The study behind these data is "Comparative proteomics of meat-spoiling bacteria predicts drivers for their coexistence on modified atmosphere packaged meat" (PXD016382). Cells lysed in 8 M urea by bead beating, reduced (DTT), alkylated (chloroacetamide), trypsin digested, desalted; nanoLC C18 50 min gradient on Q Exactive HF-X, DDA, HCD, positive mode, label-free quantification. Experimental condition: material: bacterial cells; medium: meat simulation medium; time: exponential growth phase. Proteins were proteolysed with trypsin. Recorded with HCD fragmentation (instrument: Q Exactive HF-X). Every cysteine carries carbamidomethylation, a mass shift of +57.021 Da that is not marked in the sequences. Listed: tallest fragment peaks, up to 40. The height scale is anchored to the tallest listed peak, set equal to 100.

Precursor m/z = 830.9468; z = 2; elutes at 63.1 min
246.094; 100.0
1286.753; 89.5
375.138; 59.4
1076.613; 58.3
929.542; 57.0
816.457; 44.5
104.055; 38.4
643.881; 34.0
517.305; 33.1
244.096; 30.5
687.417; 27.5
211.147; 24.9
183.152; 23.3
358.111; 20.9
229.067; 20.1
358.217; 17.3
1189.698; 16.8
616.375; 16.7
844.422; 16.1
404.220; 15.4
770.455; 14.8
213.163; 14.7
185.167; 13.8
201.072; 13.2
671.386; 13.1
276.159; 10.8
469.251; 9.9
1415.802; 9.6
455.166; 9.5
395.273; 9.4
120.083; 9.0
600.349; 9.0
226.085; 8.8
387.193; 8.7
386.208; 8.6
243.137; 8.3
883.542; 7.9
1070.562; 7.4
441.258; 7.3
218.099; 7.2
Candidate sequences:
#1 MNEPLFLEAVLQEK (99%)
PTMs: none | Share of listed intensity explained: 91% | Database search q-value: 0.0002 | Source protein: Mannose-6-phosphate isomerase (manA, A0AAW8R8Z0) | Residues: 1-14 | Organism: Carnobacterium divergens | Observed mass: 1659.879 Da | Stretches of unproven order: M1-N2, E13-K14
Fragment assignments:
  104.055 imm(M)
  120.083 imm(F)
  183.152 int. PL-CO
  185.167 int. VL-CO
  211.147 int. PL
  213.163 int. VL
  218.099 a2
  226.085 int. NE-H2O
  229.067 b2-NH3
  243.137 int. LE
  244.096 int. NE
  246.094 b2
  276.159 y2
  358.111 b3-NH3
  358.217 int. PLF
  375.138 b3
  386.208 y3-H2O
  387.193 y3-NH3
  404.220 y3
  455.166 b4-NH3
  517.305 y4
  600.349 int. PLFLE
  616.375 y5
  643.881 y11^2
  671.386 int. PLFLEA
  687.417 y6
  816.457 y7
  929.542 y8
  1076.613 y9
  1189.698 y10
  1286.753 y11
  1415.802 y12